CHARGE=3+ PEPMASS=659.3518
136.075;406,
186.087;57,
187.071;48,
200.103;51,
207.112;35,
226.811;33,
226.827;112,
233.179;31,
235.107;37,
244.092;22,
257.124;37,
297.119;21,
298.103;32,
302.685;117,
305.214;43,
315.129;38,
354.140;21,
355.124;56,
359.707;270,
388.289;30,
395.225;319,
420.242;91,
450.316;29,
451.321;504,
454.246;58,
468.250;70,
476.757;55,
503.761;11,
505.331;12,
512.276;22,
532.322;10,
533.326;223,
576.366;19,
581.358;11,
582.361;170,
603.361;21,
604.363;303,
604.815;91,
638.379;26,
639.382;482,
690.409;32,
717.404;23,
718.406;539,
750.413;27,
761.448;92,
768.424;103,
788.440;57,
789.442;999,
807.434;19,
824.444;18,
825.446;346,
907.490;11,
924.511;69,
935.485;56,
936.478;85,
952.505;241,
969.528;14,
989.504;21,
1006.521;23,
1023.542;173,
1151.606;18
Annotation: 451.321 (y1) | 582.361 (y2) | 639.382 (y3) | 768.424 (y4) | 825.446 (y5) | 420.242 (b1) | 533.326 (b2) | 604.363 (b3) | 718.406 (b4) | 789.442 (b5) | 952.505 (b6) | 1023.542 (b7) | 1151.606 (b8) | 750.413 (y4-H2O) | 807.434 (y5-H2O) | 936.478 (y6-NH3) | 468.250 (y6-H2O++) | 935.485 (b6-NH3) | 1006.521 (b7-NH3) | 505.331 (a2) | 576.366 (a3) | 690.409 (a4) | 761.448 (a5) | 924.511 (a6) | 186.087 (int AN) | 187.071 (int GE) | 200.103 (int AQ) | 207.112 (int AY-CO) | 235.107 (int AY) | 244.092 (int GEG) | 257.124 (int ANA) | 297.119 (int QGE-H2O) | 315.129 (int QGE) | 136.075 (Imm-Y) | 305.214 (tag ion)
Suggested sequence: (tmtpro)-DLANAYAQGEGMK(tmtpro) - very strong, 99%
Elemental formula: C73[13C]14H140N18[15N]4O27S
Precursor error: +0.3 ppm
Intensity explained: 79%
Bond coverage: 12 of 12
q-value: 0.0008
Order taken from the database: none

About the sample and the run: The enzyme used for digestion was trypsin. The instrument used was Orbitrap Fusion Lumos.